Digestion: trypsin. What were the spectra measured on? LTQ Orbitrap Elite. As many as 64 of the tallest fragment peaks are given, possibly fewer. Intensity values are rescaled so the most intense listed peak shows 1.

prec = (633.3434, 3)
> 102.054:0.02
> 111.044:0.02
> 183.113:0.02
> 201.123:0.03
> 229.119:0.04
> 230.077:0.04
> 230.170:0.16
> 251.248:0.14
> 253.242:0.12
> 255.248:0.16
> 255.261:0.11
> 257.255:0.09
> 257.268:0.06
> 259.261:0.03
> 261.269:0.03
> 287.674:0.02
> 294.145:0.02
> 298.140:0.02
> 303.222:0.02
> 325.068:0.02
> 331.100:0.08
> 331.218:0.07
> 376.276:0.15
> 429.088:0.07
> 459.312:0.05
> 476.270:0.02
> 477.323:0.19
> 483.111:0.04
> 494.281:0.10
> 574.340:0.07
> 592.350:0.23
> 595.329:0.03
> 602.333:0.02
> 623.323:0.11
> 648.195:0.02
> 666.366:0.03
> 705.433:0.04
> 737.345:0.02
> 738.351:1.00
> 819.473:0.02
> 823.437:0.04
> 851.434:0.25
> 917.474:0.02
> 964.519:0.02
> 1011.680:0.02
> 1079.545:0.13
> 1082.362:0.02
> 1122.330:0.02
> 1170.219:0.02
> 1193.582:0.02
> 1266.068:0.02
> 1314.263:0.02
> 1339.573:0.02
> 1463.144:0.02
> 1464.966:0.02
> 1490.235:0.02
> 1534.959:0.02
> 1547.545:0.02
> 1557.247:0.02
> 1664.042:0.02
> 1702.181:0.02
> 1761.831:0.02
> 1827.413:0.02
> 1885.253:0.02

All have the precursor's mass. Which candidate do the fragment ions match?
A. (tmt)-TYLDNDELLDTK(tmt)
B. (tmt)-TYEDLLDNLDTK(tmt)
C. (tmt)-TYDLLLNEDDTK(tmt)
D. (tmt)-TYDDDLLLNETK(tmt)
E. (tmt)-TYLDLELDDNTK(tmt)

(tmt)-TYEDLLDNLDTK(tmt), candidate B. Number of matched b and y ions: 7 for A, 13 for B, 5 for C, 4 for D and 5 for E.

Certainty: near certain, 99%
Peak identities:
b4 738.351
b5 851.434
y3 592.350
y2 477.323
whole tag 230.170
y1 376.276
b7 1079.545
b3 623.323
b2 494.281
y3-H2O 574.340
b1 331.218
y2-H2O 459.312
y4 705.433
int. DL 229.119
int. DN 230.077
a5 823.437
a3 595.329
int. DL-CO 201.123
b6 964.519
a1 303.222
y6-NH3 917.474
b2-H2O 476.270
y5 819.473
E immonium 102.054
b8 1193.582
y3-H2O(2+) 287.674